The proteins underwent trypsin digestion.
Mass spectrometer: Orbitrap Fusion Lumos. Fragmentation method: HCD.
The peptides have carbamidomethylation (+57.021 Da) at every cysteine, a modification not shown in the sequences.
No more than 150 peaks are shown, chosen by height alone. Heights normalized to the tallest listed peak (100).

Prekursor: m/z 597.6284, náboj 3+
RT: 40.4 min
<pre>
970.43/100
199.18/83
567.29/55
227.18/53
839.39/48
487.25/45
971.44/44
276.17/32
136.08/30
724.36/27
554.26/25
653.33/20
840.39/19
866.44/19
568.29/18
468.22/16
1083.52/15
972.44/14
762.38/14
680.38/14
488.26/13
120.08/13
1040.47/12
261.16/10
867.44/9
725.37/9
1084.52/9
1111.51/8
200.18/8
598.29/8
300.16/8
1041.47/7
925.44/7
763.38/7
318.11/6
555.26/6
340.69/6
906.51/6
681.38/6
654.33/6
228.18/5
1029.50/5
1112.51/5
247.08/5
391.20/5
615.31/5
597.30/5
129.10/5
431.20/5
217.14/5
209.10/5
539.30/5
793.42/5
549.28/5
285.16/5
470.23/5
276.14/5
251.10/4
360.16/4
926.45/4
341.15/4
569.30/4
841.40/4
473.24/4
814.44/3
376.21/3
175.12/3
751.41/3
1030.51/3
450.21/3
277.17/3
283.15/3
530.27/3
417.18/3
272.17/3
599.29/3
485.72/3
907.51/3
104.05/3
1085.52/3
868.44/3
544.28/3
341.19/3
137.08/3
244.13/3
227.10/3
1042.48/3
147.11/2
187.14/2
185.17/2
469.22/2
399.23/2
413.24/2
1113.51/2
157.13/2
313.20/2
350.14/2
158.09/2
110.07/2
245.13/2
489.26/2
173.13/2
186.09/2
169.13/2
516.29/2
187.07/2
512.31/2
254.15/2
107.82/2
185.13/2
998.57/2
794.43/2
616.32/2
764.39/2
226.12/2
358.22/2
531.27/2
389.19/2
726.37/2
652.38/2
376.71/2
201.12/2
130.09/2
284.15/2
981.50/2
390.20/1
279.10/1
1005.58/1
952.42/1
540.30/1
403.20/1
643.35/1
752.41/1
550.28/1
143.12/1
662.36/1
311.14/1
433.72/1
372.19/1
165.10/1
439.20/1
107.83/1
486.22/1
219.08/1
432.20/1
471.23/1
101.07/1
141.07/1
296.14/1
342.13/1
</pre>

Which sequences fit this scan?
HASTAVIADYFQPENK (0.99)

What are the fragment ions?
147.11 (y1 +K), 261.16 (y2 +N), 390.20 (y3 +E), 487.25 (y4 +P), 244.13 (y4 2+), 615.31 (y5 +Q), 762.38 (y6 +F), 925.44 (y7 +Y), 1040.47 (y8 +D), 1111.51 (y9 +A), 209.10 (b2 +HA), 296.14 (b3 +S), 468.22 (b5 +TA), 567.29 (b6 +V), 680.38 (b7 +I), 340.69 (b7 2+), 751.41 (b8 +A), 376.21 (b8 2+), 866.44 (b9 +D), 433.72 (b9 2+), 1029.50 (b10 +Y), 129.10 (y1-H2O), 130.09 (y1-NH3), 372.19 (y3-H2O), 470.23 (y4-NH3), 653.33 (y11-H2O 2+), 450.21 (b5-H2O), 549.28 (b6-H2O), 662.36 (b7-H2O), 539.30 (a6), 652.38 (a7), 300.16 (int IAD), 341.15 (int PEN), 350.14 (int ADY), 399.23 (int VIAD), 439.20 (int YFQ), 101.07 (immonium Q), 110.07 (immonium H), 120.08 (immonium F), 136.08 (immonium Y), 137.08 (immonium Y isotope), 341.19 (b7 2+ isotope), 376.71 (b8 2+ isotope), 469.22 (b5 isotope), 471.23 (y4-NH3 isotope), 488.26 (y4 isotope), 489.26 (y4 2nd isotope), 540.30 (a6 isotope), 550.28 (b6-H2O isotope), 568.29 (b6 isotope), 569.30 (b6 2nd isotope), 616.32 (y5 isotope), 681.38 (b7 isotope), 752.41 (b8 isotope), 763.38 (y6 isotope), 764.39 (y6 2nd isotope), 867.44 (b9 isotope), 868.44 (b9 2nd isotope), 926.45 (y7 isotope), 1030.51 (b10 isotope), 1041.47 (y8 isotope), 1042.48 (y8 2nd isotope), 1112.51 (y9 isotope), 1113.51 (y9 2nd isotope)